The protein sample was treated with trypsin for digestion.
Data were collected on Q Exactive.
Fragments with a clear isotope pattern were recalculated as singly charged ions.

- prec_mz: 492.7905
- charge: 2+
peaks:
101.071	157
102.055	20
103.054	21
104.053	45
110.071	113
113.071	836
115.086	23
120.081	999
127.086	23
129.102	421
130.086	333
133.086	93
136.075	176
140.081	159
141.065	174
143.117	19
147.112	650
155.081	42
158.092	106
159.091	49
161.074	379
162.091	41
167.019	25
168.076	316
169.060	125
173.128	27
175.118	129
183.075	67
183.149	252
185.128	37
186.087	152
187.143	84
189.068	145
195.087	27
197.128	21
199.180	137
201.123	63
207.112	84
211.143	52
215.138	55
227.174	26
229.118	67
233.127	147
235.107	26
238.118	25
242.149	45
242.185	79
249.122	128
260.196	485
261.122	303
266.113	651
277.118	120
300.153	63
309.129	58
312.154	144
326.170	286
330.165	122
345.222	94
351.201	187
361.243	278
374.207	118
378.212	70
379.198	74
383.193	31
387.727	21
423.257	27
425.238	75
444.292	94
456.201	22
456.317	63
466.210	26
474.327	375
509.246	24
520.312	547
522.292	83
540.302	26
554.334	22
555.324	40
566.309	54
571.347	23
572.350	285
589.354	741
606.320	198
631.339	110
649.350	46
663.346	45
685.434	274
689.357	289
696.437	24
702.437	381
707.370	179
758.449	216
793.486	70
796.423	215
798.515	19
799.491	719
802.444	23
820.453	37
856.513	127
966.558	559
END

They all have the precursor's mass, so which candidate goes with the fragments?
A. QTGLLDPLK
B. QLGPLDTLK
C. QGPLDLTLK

QGPLDLTLK, labeled C. Tally of matched b and y ions: 3 for A, 6 for B and 9 for C.

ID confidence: almost certain
What each peak is:
  589.354 y5
  799.491 y7
  266.113 b3-NH3
  147.112 y1
  260.196 y2
  129.102 y1-H2O
  702.437 y6
  474.327 y4
  130.086 y1-NH3
  168.076 b2-H2O
  326.170 int. PLD
  361.243 y3
  606.320 b6-H2O
  707.370 b7-H2O
  101.071 a1
  186.087 b2
  312.154 int. DLT-H2O
  856.513 y8
  169.060 b2-NH3
  330.165 int. DLT
  158.092 a2
  242.185 y2-H2O
  379.198 b4-NH3
  378.212 b4-H2O
  456.317 y4-H2O
  820.453 b8-H2O
  383.193 int. GPLD
  540.302 int. PLDLT
  571.347 y5-H2O